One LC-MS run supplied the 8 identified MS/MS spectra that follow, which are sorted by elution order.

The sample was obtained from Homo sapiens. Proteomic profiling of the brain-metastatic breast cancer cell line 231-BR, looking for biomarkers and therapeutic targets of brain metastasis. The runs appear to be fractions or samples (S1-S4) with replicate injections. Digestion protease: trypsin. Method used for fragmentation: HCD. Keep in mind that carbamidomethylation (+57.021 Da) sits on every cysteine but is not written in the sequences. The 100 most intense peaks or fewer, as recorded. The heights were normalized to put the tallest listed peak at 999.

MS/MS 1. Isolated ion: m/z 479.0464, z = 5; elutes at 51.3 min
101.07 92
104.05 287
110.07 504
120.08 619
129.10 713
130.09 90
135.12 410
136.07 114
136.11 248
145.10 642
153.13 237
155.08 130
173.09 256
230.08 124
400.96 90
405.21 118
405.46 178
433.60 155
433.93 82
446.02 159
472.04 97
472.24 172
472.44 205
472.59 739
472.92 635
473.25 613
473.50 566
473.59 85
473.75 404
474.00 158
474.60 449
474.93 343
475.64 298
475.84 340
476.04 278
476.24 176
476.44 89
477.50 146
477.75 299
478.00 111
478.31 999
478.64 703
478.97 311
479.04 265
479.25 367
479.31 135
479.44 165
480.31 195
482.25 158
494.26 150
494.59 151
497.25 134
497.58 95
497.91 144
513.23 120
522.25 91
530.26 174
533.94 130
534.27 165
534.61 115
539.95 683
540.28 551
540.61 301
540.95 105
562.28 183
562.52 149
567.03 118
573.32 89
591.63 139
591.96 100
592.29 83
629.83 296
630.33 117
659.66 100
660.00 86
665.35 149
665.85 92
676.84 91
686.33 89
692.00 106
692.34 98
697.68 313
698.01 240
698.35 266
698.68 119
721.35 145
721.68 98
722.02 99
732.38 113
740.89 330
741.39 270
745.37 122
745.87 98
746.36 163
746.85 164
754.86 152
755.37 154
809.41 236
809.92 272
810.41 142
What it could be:
- KTANDMIHAENMRLGRDKYK, probability 0.99
Modifications: none
Precursor mass error: +0.4 ppm
Share of listed intensity explained: 36%
Organism: Homo sapiens
Residues the ladder does not order: K1-T2, M6-I7, A9-K20
Fragment annotation:
  129.10 y1-H2O
  539.95 y13(3+)
  540.28 y13(3+)+i
  110.07 imm(H)
  479.25 precursor(5+)+i
  475.84 precursor-NH3(5+)+i
  740.89 y12(2+)
  697.68 y17(3+)
  540.61 y13(3+)+2i
  475.64 precursor-NH3(5+)
  104.05 imm(M)
  476.04 precursor-NH3(5+)+2i
  809.92 y13(2+)+i
  741.39 y12(2+)+i
  698.35 y17(3+)+2i
  479.04 precursor(5+)
  698.01 y17(3+)+i
  809.41 y13(2+)
  476.24 precursor-NH3(5+)+3i
  530.26 b5
  479.44 precursor(5+)+2i
  494.59 y12(3+)+i
  494.26 y12(3+)
  721.35 y18(3+)
  513.23 b5-NH3
  698.68 y17(3+)+3i
  136.07 imm(Y)
  732.38 y12-NH3(2+)
  540.95 y13(3+)+3i
  659.66 y16(3+)
  722.02 y18(3+)+2i
  721.68 y18(3+)+i
  130.09 y1-NH3
  660.00 y16(3+)+i

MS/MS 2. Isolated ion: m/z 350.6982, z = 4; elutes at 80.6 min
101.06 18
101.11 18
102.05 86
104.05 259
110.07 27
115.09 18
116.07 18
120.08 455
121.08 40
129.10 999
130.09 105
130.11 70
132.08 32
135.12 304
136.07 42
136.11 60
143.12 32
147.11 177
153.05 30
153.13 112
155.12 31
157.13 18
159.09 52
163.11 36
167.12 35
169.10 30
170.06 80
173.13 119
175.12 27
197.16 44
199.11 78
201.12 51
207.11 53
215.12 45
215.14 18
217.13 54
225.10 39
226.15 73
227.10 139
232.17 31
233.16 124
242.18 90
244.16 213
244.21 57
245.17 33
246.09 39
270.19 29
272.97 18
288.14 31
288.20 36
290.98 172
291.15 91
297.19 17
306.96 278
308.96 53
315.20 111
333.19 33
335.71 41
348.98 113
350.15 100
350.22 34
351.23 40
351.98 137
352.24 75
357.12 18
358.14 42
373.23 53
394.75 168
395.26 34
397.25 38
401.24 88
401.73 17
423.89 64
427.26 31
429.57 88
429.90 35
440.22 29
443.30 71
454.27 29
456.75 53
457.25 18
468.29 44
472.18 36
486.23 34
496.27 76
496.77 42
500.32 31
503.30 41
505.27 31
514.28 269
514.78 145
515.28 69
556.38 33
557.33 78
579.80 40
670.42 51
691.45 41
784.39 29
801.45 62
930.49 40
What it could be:
- LKMPEMNIKAPK, probability 0.99
Modifications: none
Precursor mass error: -6.4 ppm
Share of listed intensity explained: 44%
Organism: Homo sapiens
Residues the ladder does not order: none
Fragment annotation:
  129.10 y1-H2O
  514.28 y9(2+)
  104.05 imm(M)
  244.16 y2
  147.11 y1
  514.78 y9(2+)+i
  315.20 y3
  130.09 y1-NH3
  242.18 b2
  429.57 y11(3+)
  401.24 y7(2+)
  102.05 imm(E)
  226.15 y2-H2O
  443.30 y4
  130.11 y1-H2O+i
  801.45 y7
  373.23 b3
  456.75 y8-H2O(2+)
  670.42 y6
  358.14 int(MPE)
  335.71 y6(2+)
  579.80 y10(2+)
  930.49 y8
  472.18 int(PEMN)
  429.90 y11(3+)+i
  486.23 int(KMPE)
  556.38 y5
  245.17 y2+i
  427.26 int(NIKA)
  505.27 y9-H2O(2+)
  457.25 y8-H2O(2+)+i
  101.11 imm(K)
  401.73 y7(2+)+i
  297.19 y3-H2O

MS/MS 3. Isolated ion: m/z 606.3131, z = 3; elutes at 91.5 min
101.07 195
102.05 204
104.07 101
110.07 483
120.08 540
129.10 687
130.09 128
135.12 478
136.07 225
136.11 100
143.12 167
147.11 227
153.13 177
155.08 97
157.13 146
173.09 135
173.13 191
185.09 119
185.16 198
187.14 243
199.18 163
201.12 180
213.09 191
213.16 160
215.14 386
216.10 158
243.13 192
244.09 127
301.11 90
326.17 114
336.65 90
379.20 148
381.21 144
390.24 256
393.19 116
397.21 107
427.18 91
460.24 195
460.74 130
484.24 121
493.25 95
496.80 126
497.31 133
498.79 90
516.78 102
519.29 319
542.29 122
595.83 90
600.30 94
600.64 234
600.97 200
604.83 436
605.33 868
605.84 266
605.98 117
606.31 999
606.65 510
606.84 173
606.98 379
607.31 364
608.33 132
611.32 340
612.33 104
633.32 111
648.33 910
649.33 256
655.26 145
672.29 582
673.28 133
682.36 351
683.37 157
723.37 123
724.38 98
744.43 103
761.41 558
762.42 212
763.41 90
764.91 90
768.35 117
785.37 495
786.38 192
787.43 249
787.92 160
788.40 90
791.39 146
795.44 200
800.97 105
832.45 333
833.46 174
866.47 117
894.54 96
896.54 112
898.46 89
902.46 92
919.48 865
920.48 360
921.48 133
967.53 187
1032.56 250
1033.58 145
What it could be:
- NEKDNALLSAIEESRK, probability 0.99
Modifications: none
Precursor mass error: -8.3 ppm
Share of listed intensity explained: 56%
Organism: Homo sapiens
Residues the ladder does not order: N1-E2, D4-A6, S14-R15
Fragment annotation:
  606.31 precursor(3+)
  648.33 y5
  919.48 y8
  129.10 y1-H2O
  672.29 b6
  761.41 y6
  606.65 precursor(3+)+i
  785.37 b7
  215.14 int(IE-CO)
  606.98 precursor(3+)+2i
  920.48 y8+i
  832.45 y7
  519.29 y4
  649.33 y5+i
  390.24 y3
  1032.56 y9
  787.43 y14(2+)
  600.64 precursor-NH3(3+)
  147.11 y1
  762.42 y6+i
  102.05 imm(E)
  600.97 precursor-NH3(3+)+i
  460.24 y8(2+)
  786.38 b7+i
  243.13 int(IE)
  173.13 int(LS-CO)
  201.12 int(LS)
  833.46 y7+i
  787.92 y14(2+)+i
  216.10 a2
  655.26 b6-NH3
  381.21 y6(2+)
  921.48 y8+2i
  460.74 y8(2+)+i
  130.09 y1-NH3
  244.09 b2
  723.37 y13(2+)
  484.24 b9-H2O(2+)
  768.35 b7-NH3
  393.19 b7(2+)
  516.78 y9(2+)
  493.25 b9(2+)
  600.30 precursor-H2O(3+)
  902.46 y8-NH3
  301.11 int(DNA)
  336.65 b6(2+)
  763.41 y6+2i
  898.46 b8

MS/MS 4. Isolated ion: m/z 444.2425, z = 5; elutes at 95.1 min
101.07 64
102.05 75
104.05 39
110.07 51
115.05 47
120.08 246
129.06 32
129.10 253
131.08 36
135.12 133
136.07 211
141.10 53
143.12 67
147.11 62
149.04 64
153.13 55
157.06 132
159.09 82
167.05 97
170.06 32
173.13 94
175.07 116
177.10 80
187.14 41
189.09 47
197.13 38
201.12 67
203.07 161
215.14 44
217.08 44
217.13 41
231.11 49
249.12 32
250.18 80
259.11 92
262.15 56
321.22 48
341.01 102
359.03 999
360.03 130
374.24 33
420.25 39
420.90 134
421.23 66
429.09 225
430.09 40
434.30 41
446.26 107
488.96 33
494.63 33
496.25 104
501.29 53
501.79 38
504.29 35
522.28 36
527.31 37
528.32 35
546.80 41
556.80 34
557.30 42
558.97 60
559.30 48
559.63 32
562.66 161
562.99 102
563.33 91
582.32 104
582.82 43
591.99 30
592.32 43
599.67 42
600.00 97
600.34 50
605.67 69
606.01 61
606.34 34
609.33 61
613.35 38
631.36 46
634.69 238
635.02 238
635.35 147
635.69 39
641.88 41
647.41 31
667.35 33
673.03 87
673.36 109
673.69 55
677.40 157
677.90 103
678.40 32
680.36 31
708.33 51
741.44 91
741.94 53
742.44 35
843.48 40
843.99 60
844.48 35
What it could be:
- ISDSEGFKANLSLLRRPGEK, probability 0.90
Modifications: none
Precursor mass error: -6.8 ppm
Share of listed intensity explained: 35%
Organism: Homo sapiens
Residues the ladder does not order: I1-S2, G6-F7, N10-E19
Fragment annotation:
  129.10 y1-H2O
  120.08 imm(F)
  634.69 y17(3+)
  635.02 y17(3+)+i
  562.66 y15(3+)
  677.40 y12(2+)
  635.35 y17(3+)+2i
  673.36 y18(3+)+i
  677.90 y12(2+)+i
  562.99 y15(3+)+i
  173.13 a2
  563.33 y15(3+)+2i
  741.44 y13(2+)
  673.03 y18(3+)
  102.05 imm(E)
  605.67 y16(3+)
  201.12 b2
  147.11 y1
  606.01 y16(3+)+i
  843.99 y15(2+)+i
  673.69 y18(3+)+2i
  741.94 y13(2+)+i
  641.88 y11(2+)
  843.48 y15(2+)
  635.69 y17(3+)+3i
  844.48 y15(2+)+2i
  606.34 y16(3+)+2i
  494.63 y13(3+)
  678.40 y12(2+)+2i

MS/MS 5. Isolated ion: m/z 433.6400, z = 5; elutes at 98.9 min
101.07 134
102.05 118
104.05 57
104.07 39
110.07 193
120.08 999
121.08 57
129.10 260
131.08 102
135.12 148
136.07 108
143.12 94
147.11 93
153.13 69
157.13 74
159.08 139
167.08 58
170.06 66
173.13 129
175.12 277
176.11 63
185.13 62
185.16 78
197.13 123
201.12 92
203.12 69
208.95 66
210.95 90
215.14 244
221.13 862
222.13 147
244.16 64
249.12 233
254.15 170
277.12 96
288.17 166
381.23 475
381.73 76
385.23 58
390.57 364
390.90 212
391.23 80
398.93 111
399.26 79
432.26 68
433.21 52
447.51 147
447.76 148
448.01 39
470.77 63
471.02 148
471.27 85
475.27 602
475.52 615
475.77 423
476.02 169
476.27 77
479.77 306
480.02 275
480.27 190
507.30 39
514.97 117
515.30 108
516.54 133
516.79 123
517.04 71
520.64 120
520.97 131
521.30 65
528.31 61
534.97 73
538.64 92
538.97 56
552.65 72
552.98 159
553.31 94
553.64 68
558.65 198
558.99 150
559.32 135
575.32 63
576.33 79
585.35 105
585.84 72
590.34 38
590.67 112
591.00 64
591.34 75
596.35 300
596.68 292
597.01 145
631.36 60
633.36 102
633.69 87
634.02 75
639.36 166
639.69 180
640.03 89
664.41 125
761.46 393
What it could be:
- TFEINPRHPLIRDMLRR, probability 0.90
Modifications: none
Precursor mass error: -9.7 ppm
Share of listed intensity explained: 39%
Residues the ladder does not order: T1-F2, P6-H8, P9-D13, M14-R16
Fragment annotation:
  120.08 imm(F)
  221.13 a2
  390.57 y9(3+)
  596.35 y14(3+)
  596.68 y14(3+)+i
  175.12 y1
  249.12 b2
  390.90 y9(3+)+i
  558.65 y13(3+)
  110.07 imm(H)
  639.69 y15(3+)+i
  639.36 y15(3+)
  288.17 y4(2+)
  558.99 y13(3+)+i
  222.13 a2+i
  597.01 y14(3+)+2i
  559.32 y13(3+)+2i
  520.97 y12(3+)+i
  520.64 y12(3+)
  102.05 imm(E)
  585.35 y9(2+)
  640.03 y15(3+)+2i
  391.23 y9(3+)+2i
  585.84 y9(2+)+i
  521.30 y12(3+)+2i
  528.31 y8-NH3(2+)
  121.08 imm(F)+i
  104.05 imm(M)

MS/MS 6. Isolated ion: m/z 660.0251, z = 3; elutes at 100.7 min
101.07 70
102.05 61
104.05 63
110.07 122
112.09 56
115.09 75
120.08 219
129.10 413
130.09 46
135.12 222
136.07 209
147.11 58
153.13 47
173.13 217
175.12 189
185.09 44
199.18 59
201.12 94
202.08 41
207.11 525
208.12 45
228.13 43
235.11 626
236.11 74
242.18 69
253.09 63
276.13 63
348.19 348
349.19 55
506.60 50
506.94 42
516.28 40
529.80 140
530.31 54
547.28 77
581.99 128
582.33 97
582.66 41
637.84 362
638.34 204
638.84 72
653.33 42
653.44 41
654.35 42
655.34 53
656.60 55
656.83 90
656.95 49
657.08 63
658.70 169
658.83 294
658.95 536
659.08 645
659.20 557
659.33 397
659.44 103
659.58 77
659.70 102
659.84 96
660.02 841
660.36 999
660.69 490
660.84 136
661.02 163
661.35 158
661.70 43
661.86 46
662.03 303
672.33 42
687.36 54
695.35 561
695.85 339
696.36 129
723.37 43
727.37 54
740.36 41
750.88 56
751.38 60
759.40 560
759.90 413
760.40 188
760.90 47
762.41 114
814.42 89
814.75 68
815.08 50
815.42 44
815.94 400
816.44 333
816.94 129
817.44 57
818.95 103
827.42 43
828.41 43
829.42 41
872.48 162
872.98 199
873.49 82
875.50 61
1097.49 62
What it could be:
- SFLLKDSETSQRLANLR, probability 0.99
Modifications: none
Precursor mass error: -5.5 ppm
Share of listed intensity explained: 57%
Organism: Homo sapiens
Residues the ladder does not order: S1-F2, S7-E8, T9-L16
Fragment annotation:
  660.36 precursor(3+)+i
  660.02 precursor(3+)
  235.11 b2
  695.35 y12(2+)
  759.40 y13(2+)
  207.11 a2
  660.69 precursor(3+)+2i
  759.90 y13(2+)+i
  815.94 y14(2+)
  637.84 y11(2+)
  348.19 b3
  695.85 y12(2+)+i
  816.44 y14(2+)+i
  120.08 imm(F)
  638.34 y11(2+)+i
  872.98 y15(2+)+i
  175.12 y1
  760.40 y13(2+)+2i
  872.48 y15(2+)
  529.80 y9(2+)
  696.36 y12(2+)+2i
  816.94 y14(2+)+2i
  581.99 y15(3+)
  582.33 y15(3+)+i
  873.49 y15(2+)+2i
  236.11 b2+i
  638.84 y11(2+)+2i
  101.07 imm(Q)
  242.18 int(LK)
  102.05 imm(E)
  751.38 y13-NH3(2+)+i
  817.44 y14(2+)+3i
  750.88 y13-NH3(2+)
  112.09 imm(R-NH3)
  349.19 b3+i
  530.31 y9(2+)+i
  760.90 y13(2+)+3i
  208.12 a2+i
  228.13 int(NL)
  654.35 precursor-NH3(3+)
  582.66 y15(3+)+2i

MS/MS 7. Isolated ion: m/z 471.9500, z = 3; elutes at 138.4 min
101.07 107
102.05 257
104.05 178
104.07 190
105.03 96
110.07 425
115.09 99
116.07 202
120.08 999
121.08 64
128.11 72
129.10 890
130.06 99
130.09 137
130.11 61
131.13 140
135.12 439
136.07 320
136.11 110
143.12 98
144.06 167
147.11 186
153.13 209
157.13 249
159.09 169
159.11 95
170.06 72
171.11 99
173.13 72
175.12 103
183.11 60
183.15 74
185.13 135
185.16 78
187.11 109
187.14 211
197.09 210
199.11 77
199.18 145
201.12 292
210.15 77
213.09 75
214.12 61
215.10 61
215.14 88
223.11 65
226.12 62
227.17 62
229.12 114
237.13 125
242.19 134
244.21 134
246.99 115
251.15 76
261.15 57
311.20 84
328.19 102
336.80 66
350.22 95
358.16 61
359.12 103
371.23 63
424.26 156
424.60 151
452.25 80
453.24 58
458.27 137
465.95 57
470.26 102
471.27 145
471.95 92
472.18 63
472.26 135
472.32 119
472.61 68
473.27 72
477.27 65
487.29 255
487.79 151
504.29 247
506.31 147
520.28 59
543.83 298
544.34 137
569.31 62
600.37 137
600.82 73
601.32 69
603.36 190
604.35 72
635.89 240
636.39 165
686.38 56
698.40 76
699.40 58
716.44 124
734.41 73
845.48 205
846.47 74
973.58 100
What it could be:
- (+42.01)-TAIIKEIVSRNK, probability 0.99
Modifications: acetylation on the N-terminus
Precursor mass error: -4.9 ppm
Share of listed intensity explained: 38%
Organism: Homo sapiens
Residues the ladder does not order: S9-R10
Fragment annotation:
  129.10 y1-H2O
  543.83 y9(2+)
  102.05 imm(E)
  487.29 y8(2+)
  504.29 y4
  635.89 y11(2+)
  197.09 b2-H2O
  845.48 y7
  116.07 a1
  603.36 y5
  147.11 y1
  144.06 b1
  636.39 y11(2+)+i
  424.26 y11(3+)
  424.60 y11(3+)+i
  487.79 y8(2+)+i
  130.09 y1-NH3
  544.34 y9(2+)+i
  600.37 y10(2+)
  716.44 y6
  187.11 a2
  328.19 b3
  973.58 y8
  471.95 precursor(3+)
  698.40 b6
  604.35 y5+i
  371.23 int(IKE)
  130.11 y1-H2O+i
  215.10 b2
  699.40 b6+i
  465.95 precursor-H2O(3+)
  261.15 y2

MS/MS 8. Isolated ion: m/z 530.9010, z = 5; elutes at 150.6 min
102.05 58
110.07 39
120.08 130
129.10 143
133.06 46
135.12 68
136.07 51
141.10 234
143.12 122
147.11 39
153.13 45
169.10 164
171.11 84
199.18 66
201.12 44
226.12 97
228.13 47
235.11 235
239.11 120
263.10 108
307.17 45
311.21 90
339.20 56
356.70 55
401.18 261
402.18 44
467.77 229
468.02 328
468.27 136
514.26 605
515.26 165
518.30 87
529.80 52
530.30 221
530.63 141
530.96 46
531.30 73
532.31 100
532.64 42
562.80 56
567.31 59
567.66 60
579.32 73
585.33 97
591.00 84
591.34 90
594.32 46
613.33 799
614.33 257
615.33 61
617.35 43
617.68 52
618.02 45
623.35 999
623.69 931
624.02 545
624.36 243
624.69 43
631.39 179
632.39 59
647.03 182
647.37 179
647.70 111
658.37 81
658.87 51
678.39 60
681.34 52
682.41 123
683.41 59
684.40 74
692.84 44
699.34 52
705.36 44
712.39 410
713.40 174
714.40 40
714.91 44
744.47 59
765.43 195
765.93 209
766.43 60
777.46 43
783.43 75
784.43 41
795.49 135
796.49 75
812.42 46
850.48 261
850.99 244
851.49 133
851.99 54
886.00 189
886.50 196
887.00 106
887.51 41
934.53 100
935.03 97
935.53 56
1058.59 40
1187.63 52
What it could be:
- REDLVVAPAGITLKEANEILQRSK, probability 0.99
Modifications: none
Precursor mass error: -4.8 ppm
Share of listed intensity explained: 74%
Organism: Homo sapiens
Residues the ladder does not order: R1-D3, G10-I11, A16-E18, Q21-S23
Fragment annotation:
  623.35 y17(3+)
  623.69 y17(3+)+i
  613.33 b5
  514.26 b4
  624.02 y17(3+)+2i
  712.39 b6
  401.18 b3
  850.48 y15(2+)
  614.33 b5+i
  850.99 y15(2+)+i
  624.36 y17(3+)+3i
  141.10 int(AP-CO)
  765.93 y13(2+)+i
  886.50 y16(2+)+i
  765.43 y13(2+)
  886.00 y16(2+)
  647.03 y18(3+)
  647.37 y18(3+)+i
  631.39 y5
  713.40 b6+i
  515.26 b4+i
  169.10 int(AP)
  129.10 y1-H2O
  851.49 y15(2+)+2i
  143.12 int(VA-CO)
  647.70 y18(3+)+2i
  887.00 y16(2+)+2i
  934.53 y17(2+)
  585.33 a5
  935.03 y17(2+)+i
  226.12 int(PAG)
  591.34 y16(3+)+i
  518.30 y4
  171.11 int(VA)
  591.00 y16(3+)
  658.37 y11(2+)
  783.43 b7
  684.40 a6
  615.33 b5+2i
  766.43 y13(2+)+2i
  632.39 y5+i
  744.47 y6
  102.05 imm(E)
  339.20 int(VAPA)
  935.53 y17(2+)+2i
  356.70 b6(2+)
  851.99 y15(2+)+3i
  1187.63 y10
  658.87 y11(2+)+i
  594.32 y10(2+)
  307.17 b5(2+)
  402.18 b3+i
  714.91 y12(2+)
  784.43 b7+i
  887.51 y16(2+)+3i
  714.40 b6+2i
  1058.59 y9
  147.11 y1